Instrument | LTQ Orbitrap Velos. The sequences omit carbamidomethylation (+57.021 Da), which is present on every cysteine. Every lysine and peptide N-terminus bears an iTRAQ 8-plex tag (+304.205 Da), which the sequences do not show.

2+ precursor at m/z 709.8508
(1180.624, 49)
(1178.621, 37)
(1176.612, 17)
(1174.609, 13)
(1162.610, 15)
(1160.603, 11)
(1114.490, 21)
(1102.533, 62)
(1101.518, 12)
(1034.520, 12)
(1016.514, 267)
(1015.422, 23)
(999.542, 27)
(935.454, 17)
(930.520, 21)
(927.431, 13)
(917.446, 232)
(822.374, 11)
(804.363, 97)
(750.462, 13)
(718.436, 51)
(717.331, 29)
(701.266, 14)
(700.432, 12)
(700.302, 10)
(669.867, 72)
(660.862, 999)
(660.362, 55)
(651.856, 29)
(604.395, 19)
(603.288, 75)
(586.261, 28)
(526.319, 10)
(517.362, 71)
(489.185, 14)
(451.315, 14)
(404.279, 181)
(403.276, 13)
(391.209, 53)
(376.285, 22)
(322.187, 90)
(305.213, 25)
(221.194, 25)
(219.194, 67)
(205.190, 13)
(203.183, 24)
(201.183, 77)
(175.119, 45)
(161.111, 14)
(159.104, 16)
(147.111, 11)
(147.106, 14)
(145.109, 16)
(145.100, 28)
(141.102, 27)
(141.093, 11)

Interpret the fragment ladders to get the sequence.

The precursor m/z of 709.8508 at charge 2+ translates to a neutral mass of 1417.687 Da.

The y series is read from the C-terminus and starts from water plus a proton (19.018):
y1 175.119: +156.101 = R
y2 322.187: +147.068 = F
y3 489.185: +166.998 = S(+79.97)
y5 701.266: +212.081 = possibly D + P (order not shown)
y ion 1015.422: +314.156 = possibly Q + W (order not shown)
Going from the last y ion to the whole peptide (MH+): 403.27 = V with the terminal +304.21

b ladder as read from the N-terminus, with a proton (1.007) as the base:
b1 404.279: +403.272 = V with the terminal +304.21
b2 517.362: +113.083 = L/I
b3 604.395: +87.033 = S
b4 718.436: +114.041 = N
b6 930.520: +212.084 = possibly D + P (order not shown)
Whole peptide (MH+, less water) minus the last b ion: 470.16 = a stretch that the mass alone does not identify

From these steps alone: VLSN{212.084}S(+79.97)FR. Read L as L or I.

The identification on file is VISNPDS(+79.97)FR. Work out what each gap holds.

The gap of 212.084 is PD, calculated 212.080.
Peptide mass: 1417.691 Da (calculated).

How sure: very strong, 99%
Assignments: y1 (175.119); y2 (322.187); y3 (489.185); y5 (701.266); y8 (1015.422); b1 (404.279); b2 (517.362); b3 (604.395); b4 (718.436); b6 (930.520); y3-H3PO4 (391.209); y5-H3PO4 (603.288); y6-H3PO4 (717.331); y7-H3PO4 (804.363); y8-H3PO4 (917.446); b4-H2O (700.432); b7-H3PO4 (999.542); a1 (376.285); precursor-H3PO4++ (660.862); whole tag (305.213)